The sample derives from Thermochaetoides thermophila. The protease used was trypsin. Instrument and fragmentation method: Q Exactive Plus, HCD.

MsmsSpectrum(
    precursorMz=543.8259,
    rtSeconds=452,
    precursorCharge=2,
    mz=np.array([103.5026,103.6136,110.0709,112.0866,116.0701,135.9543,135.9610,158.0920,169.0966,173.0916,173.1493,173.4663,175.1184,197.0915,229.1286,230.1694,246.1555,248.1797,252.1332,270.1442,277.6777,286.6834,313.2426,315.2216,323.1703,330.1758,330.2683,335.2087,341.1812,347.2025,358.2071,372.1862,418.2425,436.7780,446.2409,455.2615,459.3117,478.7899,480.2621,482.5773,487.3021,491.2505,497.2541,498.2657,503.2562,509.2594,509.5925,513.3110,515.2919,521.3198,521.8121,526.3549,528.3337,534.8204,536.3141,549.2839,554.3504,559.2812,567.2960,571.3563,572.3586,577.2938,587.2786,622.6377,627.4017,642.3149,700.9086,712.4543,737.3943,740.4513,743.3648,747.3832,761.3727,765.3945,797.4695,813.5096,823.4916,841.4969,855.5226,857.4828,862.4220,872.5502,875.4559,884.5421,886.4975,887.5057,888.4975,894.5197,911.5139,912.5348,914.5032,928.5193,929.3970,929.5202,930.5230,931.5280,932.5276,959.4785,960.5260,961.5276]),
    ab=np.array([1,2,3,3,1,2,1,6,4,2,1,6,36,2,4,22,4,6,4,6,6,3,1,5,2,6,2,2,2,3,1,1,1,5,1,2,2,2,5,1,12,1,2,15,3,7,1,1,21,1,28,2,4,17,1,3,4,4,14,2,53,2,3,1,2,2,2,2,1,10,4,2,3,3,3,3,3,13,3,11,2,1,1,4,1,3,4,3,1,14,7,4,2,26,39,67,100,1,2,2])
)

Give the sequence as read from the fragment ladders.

The neutral mass of the precursor (m/z 543.8259, 2+) is 1085.637 Da.

y series | from C-terminus | start H2O + H+ (19.018):
y1 175.1184: +156.1006 = R
y2 246.1555: +71.0371 = A
y3 347.2025: +101.0470 = T
y4 418.2425: +71.0400 = A
y5 515.2919: +97.0494 = P
y6 872.5502: +357.2583 = K(+229.16)
Delta (MH+ - last y): 214.09 = a gap that fits D + V (order open)

b series | from N-terminus | start H+ (1.007):
b(n) 572.3586: +571.3513 = residues not identified by this step
b(n) 740.4513: +168.0927 = a gap that fits A + P (order open)
b(n) 841.4969: +101.0456 = T
b(n) 912.5348: +71.0379 = A
Delta mass, final b ion to full peptide (MH+ minus water): 156.10 = R

Reading, N- to C-terminus: [214.09 Da]K[+229.1629]PATAR (unresolved stretches are given as masses).

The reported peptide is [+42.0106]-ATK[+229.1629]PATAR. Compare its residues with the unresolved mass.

The gap of 214.09 is [+42.0106]-AT, calculated 214.095.
Whole peptide: calculated 1085.640 Da, measured 1085.637.

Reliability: near certain
Ion assignments:
112.09	Imm-R-NH3
158.09	y1-NH3
175.12	y1
197.09	b2-H2O
229.13	y2-NH3
230.17	tag ion
246.16	y2
252.13	int PAT-H2O
270.14	int PAT
330.18	y3-NH3
335.21	b4²⁺
341.18	int PATA
347.20	y3
418.24	y4
436.78	y6²⁺
478.79	y7-NH3²⁺
487.30	y7²⁺
498.27	y5-NH3
515.29	y5
526.35	int K[+229.1629]PA
534.82	precursor-H2O²⁺
554.35	b3-H2O
572.36	b3
627.40	int TK[+229.1629]PA
712.45	a5
740.45	b5
823.49	b6-H2O
841.50	b6
855.52	y6-NH3
872.55	y6
884.54	a7
894.52	b7-H2O
912.53	b7